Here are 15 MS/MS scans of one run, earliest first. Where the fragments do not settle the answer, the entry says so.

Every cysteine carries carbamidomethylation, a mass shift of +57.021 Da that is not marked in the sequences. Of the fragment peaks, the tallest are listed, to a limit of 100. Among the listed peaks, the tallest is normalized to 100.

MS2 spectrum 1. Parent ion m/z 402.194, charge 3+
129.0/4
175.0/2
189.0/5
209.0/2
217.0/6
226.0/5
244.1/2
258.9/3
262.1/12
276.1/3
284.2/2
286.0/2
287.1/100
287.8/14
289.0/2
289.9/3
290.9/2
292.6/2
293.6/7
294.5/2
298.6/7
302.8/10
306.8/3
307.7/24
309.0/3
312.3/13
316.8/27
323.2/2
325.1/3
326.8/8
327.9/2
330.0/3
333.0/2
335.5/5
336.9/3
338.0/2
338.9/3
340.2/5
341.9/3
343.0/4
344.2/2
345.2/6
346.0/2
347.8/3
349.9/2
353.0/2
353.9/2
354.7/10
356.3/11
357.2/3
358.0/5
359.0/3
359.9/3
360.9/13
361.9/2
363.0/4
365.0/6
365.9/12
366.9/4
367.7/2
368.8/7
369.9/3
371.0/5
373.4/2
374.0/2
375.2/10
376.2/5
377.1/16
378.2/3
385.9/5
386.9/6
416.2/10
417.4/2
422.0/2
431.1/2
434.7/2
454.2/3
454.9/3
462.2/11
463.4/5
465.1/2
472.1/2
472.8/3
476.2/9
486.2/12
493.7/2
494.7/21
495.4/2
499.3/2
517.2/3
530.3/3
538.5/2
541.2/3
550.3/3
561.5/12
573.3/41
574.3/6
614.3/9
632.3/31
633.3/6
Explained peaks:
ion	m/z
y(2)	262.1
y(5)²⁺	287.1
b(6)-H2O²⁺	307.7
b(6)²⁺	316.8
b(3)	345.2
b(7)-H2O²⁺	356.3
y(3)	377.1
y(3) M+1	378.2
y(4)	476.2
y(9)²⁺	494.7
y(5)	573.3
y(5) M+1	574.3
b(6)-H2O	614.3
b(6)	632.3
b(6) M+1	633.3
First choice: DTKTGEPVDDK (almost certain, 99%)
Calculated monoisotopic mass: 1203.5619 Da
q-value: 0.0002
Organism: Schizosaccharomyces pombe

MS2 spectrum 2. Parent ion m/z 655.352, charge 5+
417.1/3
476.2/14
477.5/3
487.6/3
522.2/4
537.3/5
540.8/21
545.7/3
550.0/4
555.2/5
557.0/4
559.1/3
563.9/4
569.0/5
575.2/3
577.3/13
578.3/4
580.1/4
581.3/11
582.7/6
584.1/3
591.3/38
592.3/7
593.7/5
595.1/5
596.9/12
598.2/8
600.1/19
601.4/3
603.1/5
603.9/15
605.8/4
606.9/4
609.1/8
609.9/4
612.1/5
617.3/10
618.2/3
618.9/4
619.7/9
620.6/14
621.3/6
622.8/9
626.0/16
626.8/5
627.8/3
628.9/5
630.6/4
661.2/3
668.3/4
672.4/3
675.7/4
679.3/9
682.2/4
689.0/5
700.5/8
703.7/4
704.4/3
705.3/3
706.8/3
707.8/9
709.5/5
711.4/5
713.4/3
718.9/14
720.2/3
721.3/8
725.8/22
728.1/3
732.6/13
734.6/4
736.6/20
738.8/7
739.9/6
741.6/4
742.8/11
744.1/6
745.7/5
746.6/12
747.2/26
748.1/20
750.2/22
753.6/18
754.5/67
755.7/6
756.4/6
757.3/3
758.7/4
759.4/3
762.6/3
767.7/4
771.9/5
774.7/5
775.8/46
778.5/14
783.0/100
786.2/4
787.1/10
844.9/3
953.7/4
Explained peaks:
ion	m/z
y(16)³⁺	679.3
First choice: DREIFYEREKQRKEVQERKHEQAIK (highly likely, 90%)
Calculated monoisotopic mass: 3271.7174 Da
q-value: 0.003
Organism: Schizosaccharomyces pombe

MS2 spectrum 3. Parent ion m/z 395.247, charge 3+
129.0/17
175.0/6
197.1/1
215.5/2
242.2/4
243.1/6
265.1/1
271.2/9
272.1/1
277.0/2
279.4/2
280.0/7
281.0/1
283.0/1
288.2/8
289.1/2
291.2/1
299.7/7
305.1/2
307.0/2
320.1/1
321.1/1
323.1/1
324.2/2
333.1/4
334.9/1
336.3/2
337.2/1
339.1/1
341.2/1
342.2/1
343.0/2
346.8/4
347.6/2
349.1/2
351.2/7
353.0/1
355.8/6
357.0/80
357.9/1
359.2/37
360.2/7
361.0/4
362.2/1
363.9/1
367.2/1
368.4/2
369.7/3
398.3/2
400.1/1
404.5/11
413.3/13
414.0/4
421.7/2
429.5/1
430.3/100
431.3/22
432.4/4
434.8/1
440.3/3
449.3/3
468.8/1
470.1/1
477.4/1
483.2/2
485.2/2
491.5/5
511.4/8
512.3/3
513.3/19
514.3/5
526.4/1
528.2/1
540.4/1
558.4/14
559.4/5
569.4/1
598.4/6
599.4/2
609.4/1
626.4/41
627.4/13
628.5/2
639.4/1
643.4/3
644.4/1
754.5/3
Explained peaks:
ion	m/z
y(1)	175.0
y(2)-NH3 or y(5)-NH3²⁺	271.2
y(2)	288.2
y(10)³⁺	357.0
y(3)	359.2
y(3) M+1	360.2
b(8)-H2O²⁺	404.5
b(8)²⁺ or y(4)-NH3	413.3
y(4)	430.3
y(4) M+1	431.3
b(5)	513.3
b(5) M+1	514.3
y(5)	558.4
y(5) M+1	559.4
b(6)	626.4
b(6) M+1	627.4
b(7)	754.5
First choice: DARGLLKAAIR (almost certain, 99%)
Calculated monoisotopic mass: 1182.7197 Da
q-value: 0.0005
Organism: Schizosaccharomyces pombe

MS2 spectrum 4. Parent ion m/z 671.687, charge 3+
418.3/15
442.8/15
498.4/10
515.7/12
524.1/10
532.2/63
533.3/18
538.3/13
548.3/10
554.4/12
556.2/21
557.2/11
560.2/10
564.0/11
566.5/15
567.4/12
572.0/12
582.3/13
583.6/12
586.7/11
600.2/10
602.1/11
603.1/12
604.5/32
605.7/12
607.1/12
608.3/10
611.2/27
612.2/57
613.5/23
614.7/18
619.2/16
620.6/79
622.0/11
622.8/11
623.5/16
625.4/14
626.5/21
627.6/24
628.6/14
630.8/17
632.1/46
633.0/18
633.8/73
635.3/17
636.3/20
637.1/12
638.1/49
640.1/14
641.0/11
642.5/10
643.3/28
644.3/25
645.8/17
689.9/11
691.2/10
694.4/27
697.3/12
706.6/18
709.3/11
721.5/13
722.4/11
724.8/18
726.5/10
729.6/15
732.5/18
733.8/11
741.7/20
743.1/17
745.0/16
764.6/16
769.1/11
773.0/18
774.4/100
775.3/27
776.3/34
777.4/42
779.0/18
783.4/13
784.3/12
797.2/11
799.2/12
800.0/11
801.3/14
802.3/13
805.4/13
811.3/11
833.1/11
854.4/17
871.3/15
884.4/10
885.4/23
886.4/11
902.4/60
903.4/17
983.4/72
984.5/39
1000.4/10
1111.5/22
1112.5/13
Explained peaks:
ion	m/z
y(4)	418.3
y(5)	532.2
y(5) M+1	533.3
b(5) or b(10)²⁺	556.2
b(11)²⁺	620.6
b(17)³⁺	632.1
y(6)-H2O	643.3
y(13)²⁺	729.6
y(7)	774.4
y(7) M+1	775.3
b(7)	783.4
b(8)	854.4
y(8)-H2O	884.4
y(8)-NH3	885.4
y(8)-NH3 M+1	886.4
y(8)	902.4
y(8) M+1	903.4
b(9)	983.4
b(9) M+1	984.5
b(10)	1111.5
b(10) M+1	1112.5
First choice: DANVRLNAEKQLENAART (highly likely, 90%)
Calculated monoisotopic mass: 2012.0399 Da
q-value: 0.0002
Organism: Schizosaccharomyces pombe

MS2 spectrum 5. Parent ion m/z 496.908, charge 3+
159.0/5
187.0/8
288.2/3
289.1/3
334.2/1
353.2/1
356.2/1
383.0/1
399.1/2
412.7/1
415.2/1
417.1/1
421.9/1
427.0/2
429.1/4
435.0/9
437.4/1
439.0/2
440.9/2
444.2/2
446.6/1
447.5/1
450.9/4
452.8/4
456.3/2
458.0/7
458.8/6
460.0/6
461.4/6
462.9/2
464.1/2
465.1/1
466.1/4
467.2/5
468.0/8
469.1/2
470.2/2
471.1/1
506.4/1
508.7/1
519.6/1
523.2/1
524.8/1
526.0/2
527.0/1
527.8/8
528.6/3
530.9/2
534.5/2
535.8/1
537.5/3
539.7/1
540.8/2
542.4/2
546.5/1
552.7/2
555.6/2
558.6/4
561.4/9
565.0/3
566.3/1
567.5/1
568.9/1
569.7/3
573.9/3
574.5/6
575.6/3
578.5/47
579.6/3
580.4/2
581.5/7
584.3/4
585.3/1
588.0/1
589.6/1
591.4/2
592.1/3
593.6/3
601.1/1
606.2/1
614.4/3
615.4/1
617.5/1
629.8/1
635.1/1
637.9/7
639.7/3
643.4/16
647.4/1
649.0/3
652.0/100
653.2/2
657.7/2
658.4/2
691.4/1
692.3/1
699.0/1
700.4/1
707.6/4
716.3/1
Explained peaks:
ion	m/z
b(2)	187.0
b(4) or y(12)³⁺	435.0
y(10)²⁺ or b(10)-H2O²⁺	527.8
y(11)²⁺	578.5
y(12)²⁺	652.0
First choice: DAFTSAGERHIEVG (almost certain, 98%)
Calculated monoisotopic mass: 1487.7005 Da
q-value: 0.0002
Organism: Schizosaccharomyces pombe

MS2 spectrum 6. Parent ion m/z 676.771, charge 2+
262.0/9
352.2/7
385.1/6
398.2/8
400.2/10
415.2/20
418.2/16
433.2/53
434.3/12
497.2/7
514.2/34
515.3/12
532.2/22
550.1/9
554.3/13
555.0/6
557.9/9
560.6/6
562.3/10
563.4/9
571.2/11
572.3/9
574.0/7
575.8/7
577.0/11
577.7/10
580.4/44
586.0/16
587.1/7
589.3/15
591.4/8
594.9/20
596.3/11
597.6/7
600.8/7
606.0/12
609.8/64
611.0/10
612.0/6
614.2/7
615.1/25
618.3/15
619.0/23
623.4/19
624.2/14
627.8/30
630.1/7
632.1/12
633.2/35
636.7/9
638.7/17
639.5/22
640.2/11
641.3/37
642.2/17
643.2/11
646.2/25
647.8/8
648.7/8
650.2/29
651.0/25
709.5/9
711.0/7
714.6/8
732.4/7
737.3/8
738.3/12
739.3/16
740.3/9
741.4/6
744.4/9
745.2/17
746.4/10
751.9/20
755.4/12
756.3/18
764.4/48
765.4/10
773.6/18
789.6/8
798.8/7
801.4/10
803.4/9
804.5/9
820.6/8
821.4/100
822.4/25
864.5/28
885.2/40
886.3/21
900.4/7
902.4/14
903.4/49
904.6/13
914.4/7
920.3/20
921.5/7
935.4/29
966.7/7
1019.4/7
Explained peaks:
ion	m/z
y(3)	262.0
b(4)-H2O	400.2
y(5)-H2O	415.2
b(4)	418.2
y(5)	433.2
y(5) M+1	434.3
b(5)-H2O	514.2
b(5)-H2O M+1	515.3
b(5)	532.2
b(6)-H2O	571.2
y(6)	580.4
b(6)	589.3
b(8)-NH3	756.3
y(8)	764.4
y(8) M+1	765.4
y(9)-H2O	803.4
y(9)	821.4
y(9) M+1	822.4
b(9)-H2O	902.4
b(9)-NH3	903.4
b(9)-NH3 M+1	904.6
y(10)	935.4
y(11)-NH3	1019.4
First choice: DSNTNGPSFGNDGA (highly likely, 90%)
Calculated monoisotopic mass: 1351.5277 Da
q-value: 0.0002
Organism: Schizosaccharomyces pombe

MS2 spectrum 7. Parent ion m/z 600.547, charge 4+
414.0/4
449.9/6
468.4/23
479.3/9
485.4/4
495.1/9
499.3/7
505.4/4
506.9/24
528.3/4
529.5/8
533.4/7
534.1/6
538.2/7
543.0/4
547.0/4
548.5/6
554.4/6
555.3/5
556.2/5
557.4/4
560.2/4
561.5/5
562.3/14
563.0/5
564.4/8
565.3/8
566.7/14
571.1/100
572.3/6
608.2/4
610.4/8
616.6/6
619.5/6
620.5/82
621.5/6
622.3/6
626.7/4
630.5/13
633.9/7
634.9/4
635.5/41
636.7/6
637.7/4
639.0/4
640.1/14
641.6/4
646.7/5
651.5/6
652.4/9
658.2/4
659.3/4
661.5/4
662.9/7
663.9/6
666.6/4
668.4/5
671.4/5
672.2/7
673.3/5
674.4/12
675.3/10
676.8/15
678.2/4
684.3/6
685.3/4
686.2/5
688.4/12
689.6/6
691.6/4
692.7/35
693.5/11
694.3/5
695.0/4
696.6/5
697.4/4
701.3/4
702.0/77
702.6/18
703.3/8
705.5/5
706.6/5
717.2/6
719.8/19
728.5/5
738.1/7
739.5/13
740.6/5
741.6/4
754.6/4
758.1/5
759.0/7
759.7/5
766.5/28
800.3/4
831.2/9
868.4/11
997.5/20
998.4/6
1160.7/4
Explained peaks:
ion	m/z
y(11)³⁺ or y(4)-NH3	468.4
b(4)	479.3
y(4)	485.4
y(8)²⁺	506.9
y(9)²⁺	571.1
b(5)	610.4
y(10)²⁺	620.5
b(10)²⁺	630.5
b(16)³⁺	676.8
y(11)²⁺	702.0
b(17)³⁺	719.8
b(6)	739.5
b(6) M+1	740.6
y(12)²⁺	766.5
y(13)²⁺	831.2
b(7)	868.4
b(8)	997.5
b(8) M+1	998.4
b(9)	1160.7
First choice: DHLLMEEEYVQNQERLKPQ (almost certain, 99%)
Calculated monoisotopic mass: 2398.1587 Da
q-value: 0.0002
Organism: Schizosaccharomyces pombe

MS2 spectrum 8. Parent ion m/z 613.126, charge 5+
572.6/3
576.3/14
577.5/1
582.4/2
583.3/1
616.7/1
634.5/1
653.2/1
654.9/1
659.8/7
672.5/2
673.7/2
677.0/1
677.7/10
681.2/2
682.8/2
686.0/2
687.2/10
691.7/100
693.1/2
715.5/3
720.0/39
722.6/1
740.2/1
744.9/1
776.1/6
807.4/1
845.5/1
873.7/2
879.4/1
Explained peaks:
ion	m/z
b(7)-H2O	582.4
b(7)-H2O M+1	583.3
b(14)²⁺	687.2
y(22)³⁺	776.1
First choice: DAIGATAHPHTMLGVTKQGLAAITMTRGNK (about even, 60%)

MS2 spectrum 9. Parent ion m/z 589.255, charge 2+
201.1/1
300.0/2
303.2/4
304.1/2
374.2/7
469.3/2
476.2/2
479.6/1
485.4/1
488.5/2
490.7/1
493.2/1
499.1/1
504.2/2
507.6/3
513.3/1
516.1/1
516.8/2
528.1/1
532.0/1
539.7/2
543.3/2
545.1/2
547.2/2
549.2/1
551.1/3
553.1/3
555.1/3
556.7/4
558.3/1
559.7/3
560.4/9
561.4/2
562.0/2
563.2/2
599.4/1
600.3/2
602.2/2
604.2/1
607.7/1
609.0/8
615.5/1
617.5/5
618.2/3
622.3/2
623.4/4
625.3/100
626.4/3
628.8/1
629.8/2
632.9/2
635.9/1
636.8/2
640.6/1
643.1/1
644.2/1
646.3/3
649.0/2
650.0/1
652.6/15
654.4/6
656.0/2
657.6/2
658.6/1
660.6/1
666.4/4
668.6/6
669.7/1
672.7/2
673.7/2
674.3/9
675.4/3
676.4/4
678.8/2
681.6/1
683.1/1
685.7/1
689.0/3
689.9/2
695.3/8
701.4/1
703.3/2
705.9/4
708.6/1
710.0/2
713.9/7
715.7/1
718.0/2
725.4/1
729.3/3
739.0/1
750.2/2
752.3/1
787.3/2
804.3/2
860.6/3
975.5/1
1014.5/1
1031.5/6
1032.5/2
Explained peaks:
ion	m/z
y(2)	303.2
y(3)	374.2
y(4)	560.4
y(4) M+1	561.4
b(5)	618.2
y(5)	674.3
y(5) M+1	675.4
b(6)	804.3
b(8)	1031.5
b(8) M+1	1032.5
First choice: DSDWNWARQ (highly likely, 90%)
Calculated monoisotopic mass: 1176.4948 Da
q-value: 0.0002
Organism: Schizosaccharomyces pombe

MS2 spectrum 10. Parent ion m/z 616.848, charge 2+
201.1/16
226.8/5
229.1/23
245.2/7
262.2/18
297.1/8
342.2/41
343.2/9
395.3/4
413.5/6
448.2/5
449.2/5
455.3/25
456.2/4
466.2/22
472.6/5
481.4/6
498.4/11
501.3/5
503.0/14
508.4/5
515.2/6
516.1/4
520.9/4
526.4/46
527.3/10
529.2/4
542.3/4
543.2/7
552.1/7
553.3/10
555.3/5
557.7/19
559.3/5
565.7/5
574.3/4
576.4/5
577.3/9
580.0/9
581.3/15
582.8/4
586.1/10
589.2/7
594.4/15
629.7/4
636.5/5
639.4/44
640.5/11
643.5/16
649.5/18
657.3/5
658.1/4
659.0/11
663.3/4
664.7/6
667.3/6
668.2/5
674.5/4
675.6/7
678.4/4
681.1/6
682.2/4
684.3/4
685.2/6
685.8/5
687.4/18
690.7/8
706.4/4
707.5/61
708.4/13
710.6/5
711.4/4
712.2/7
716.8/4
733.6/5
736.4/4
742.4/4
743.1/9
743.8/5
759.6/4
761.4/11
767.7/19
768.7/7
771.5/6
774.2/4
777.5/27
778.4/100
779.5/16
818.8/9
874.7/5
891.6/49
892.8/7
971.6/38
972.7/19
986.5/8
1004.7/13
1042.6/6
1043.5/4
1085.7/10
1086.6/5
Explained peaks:
ion	m/z
a(2)	201.1
b(2)	229.1
y(2)-NH3	245.2
y(2)	262.2
b(3)	342.2
y(4)-H2O	448.2
b(4)	455.3
b(4) M+1	456.2
y(4)	466.2
y(9)²⁺	503.0
b(5)-H2O	508.4
b(5)	526.4
b(5) M+1	527.3
y(5)-H2O	576.4
y(5)-NH3	577.3
y(5)	594.4
b(6)	639.4
b(6) M+1	640.5
y(6)	707.5
y(6) M+1	708.4
b(7)	767.7
b(7) M+1	768.7
y(7)	778.4
y(7) M+1	779.5
y(8)	891.6
b(9)	971.6
b(9) M+1	972.7
y(9)	1004.7
b(10)	1085.7
b(10) M+1	1086.6
First choice: DLLLAIKGFNE (almost certain, 99%)
Calculated monoisotopic mass: 1231.6812 Da
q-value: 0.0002
Organism: Schizosaccharomyces pombe

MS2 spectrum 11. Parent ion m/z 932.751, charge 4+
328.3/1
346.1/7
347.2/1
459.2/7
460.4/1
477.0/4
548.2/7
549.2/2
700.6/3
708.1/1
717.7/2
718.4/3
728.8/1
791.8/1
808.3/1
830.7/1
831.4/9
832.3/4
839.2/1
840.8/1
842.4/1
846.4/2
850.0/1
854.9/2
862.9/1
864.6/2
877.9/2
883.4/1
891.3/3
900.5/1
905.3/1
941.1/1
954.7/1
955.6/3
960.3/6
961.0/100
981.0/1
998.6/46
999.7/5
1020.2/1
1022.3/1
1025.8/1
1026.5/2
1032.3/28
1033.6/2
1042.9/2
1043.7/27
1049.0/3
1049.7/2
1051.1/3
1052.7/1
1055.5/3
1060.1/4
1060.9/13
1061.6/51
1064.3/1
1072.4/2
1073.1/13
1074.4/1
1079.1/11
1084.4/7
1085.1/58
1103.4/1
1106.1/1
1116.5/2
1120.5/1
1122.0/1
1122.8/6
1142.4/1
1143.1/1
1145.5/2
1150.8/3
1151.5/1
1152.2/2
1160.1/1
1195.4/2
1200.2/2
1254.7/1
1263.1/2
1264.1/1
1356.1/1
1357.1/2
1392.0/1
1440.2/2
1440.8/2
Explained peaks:
ion	m/z
b(3)-H2O	346.1
b(4)-H2O	459.2
b(4)	477.0
b(5)	548.2
b(5) M+1	549.2
y(18)³⁺	700.6
b(8)-H2O or y(7)-NH3	831.4
b(26)³⁺ or y(25)³⁺	961.0
y(26)³⁺ or b(27)³⁺	998.6
y(27)³⁺	1032.3
y(9)-NH3	1043.7
y(28)³⁺ or y(9)	1060.9
y(29)³⁺	1085.1
y(22)²⁺	1263.1
First choice: [Acetyl]-SFSLASTLPAWQAVQTHYESVGKHLVLKELFAK (almost certain, 99%)
Calculated monoisotopic mass: 3726.9774 Da
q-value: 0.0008
Organism: Schizosaccharomyces pombe

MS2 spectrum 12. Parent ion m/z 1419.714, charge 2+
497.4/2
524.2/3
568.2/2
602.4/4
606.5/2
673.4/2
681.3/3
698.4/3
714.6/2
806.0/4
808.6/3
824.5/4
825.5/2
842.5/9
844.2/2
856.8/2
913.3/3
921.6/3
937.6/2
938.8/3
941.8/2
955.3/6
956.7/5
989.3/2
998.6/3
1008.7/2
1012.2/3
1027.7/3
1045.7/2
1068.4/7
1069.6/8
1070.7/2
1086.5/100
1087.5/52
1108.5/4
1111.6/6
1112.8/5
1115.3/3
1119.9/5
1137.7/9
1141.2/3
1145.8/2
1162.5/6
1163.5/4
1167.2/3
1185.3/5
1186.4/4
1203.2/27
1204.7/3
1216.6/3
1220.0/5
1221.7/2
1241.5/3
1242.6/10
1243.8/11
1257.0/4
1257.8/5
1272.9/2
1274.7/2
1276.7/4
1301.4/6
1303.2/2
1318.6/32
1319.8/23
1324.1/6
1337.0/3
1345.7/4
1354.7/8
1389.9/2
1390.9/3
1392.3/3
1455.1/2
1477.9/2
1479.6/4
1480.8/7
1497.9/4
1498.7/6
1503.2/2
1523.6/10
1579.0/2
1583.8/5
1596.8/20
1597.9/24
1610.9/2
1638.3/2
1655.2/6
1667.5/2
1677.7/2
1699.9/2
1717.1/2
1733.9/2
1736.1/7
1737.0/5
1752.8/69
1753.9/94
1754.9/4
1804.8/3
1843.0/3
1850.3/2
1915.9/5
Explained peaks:
ion	m/z
y(5)	602.4
y(6)	673.4
y(10)-NH3	1069.6
y(10)-NH3 M+1	1070.7
y(10)	1086.5
y(10) M+1	1087.5
b(11)	1185.3
b(11) M+1	1186.4
y(12)	1242.6
b(14)-H2O	1479.6
b(15)	1596.8
b(15) M+1	1597.9
b(17)	1752.8
First choice: DYGVPNGYTSMAKLVGVPCGVATQQIL (highly likely, 90%)
Calculated monoisotopic mass: 2837.4092 Da
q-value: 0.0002
Organism: Schizosaccharomyces pombe

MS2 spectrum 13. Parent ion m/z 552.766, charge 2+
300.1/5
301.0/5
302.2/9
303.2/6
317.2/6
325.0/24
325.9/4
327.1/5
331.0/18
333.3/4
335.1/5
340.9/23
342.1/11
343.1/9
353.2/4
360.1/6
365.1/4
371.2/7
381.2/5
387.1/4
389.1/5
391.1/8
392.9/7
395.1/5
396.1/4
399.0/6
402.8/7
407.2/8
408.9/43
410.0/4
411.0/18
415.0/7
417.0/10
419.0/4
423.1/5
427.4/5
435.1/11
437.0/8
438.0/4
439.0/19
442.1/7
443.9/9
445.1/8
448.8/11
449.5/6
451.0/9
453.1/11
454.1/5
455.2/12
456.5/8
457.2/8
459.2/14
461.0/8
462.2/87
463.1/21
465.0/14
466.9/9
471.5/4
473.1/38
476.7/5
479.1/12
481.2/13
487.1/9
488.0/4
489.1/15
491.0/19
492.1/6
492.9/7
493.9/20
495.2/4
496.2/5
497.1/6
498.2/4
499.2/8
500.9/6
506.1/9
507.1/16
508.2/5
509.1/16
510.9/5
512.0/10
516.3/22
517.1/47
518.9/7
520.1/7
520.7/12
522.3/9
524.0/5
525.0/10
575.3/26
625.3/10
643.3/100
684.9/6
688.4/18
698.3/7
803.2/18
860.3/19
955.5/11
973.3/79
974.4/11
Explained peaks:
ion	m/z
y(3)	302.2
a(4)	389.1
b(4)-H2O	399.0
b(4)	417.0
y(4)	462.2
y(4) M+1	463.1
y(5)	575.3
b(6)-H2O	625.3
b(6)	643.3
y(6)	688.4
b(7)	803.2
b(8)	860.3
b(9)-H2O	955.5
b(9)	973.3
b(9) M+1	974.4
First choice: DDGELLCGIL (almost certain, 99%)
Calculated monoisotopic mass: 1103.5169 Da
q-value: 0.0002
Organism: Schizosaccharomyces pombe

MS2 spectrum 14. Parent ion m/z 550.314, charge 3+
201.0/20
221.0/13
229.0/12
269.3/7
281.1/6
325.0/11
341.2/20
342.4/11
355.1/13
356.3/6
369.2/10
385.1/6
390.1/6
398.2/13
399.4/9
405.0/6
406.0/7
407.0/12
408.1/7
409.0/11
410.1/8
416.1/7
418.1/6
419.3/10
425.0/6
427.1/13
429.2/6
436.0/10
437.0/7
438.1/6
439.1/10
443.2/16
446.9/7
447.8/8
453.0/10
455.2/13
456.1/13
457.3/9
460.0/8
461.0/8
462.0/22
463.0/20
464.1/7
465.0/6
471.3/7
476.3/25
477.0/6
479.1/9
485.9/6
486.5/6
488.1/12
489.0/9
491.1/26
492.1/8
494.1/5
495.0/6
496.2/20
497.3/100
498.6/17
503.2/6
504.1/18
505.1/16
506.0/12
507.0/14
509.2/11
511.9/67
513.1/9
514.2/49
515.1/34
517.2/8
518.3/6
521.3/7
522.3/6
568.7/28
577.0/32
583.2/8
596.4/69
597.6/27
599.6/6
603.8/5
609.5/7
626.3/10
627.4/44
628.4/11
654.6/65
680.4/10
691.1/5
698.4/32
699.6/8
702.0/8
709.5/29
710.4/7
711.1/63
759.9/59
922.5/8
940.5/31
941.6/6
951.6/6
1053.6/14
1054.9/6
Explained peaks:
ion	m/z
a(2)	201.0
b(2)	229.0
y(2)	269.3
y(3)	398.2
b(9)²⁺	407.0
y(7)²⁺	419.3
b(4)	443.2
y(8)²⁺	447.8
b(10)-H2O²⁺	462.0
y(9)²⁺	476.3
b(5)-H2O	496.2
y(4)	497.3
y(10)²⁺	511.9
b(5)	514.2
y(11)²⁺	568.7
b(12)²⁺	577.0
y(5)	596.4
y(5) M+1	597.6
b(6)-H2O	609.5
b(13)²⁺	626.3
b(6)	627.4
b(6) M+1	628.4
y(13)²⁺	654.6
b(7)-H2O	680.4
b(7)	698.4
y(6)	709.5
y(6) M+1	710.4
y(14)²⁺	711.1
b(15)²⁺	759.9
b(10)-H2O	922.5
b(10)	940.5
b(10) M+1	941.6
y(9)	951.6
b(11)	1053.6
First choice: DLLTALAGGQIVVEHL (almost certain, 99%)
Calculated monoisotopic mass: 1647.9196 Da
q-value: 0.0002
Organism: Schizosaccharomyces pombe

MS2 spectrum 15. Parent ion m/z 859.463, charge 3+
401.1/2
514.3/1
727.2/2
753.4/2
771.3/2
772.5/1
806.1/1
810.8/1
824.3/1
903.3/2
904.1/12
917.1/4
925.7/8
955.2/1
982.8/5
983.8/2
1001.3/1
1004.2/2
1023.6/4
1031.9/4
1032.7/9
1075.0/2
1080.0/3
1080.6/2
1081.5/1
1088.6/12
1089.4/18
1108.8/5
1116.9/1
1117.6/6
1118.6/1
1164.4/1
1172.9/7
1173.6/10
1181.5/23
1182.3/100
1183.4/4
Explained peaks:
ion	m/z
b(8)	771.3
b(8) M+1	772.5
b(19)²⁺	925.7
b(20)²⁺	982.8
b(21)²⁺	1031.9
b(22)²⁺	1088.6
b(24)-NH3²⁺	1173.6
b(24)²⁺	1181.5
First choice: DTGSPISIPVGPGTLGRIMNVIGEPV (highly likely, 90%)
Calculated monoisotopic mass: 2575.3680 Da
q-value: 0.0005
Organism: Schizosaccharomyces pombe

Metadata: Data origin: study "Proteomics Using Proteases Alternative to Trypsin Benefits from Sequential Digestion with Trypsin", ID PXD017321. Organism(s): Schizosaccharomyces pombe OY26. Instrument: LTQ Orbitrap Elite, CID. Fragment m/z values are accurate only to about 0.5.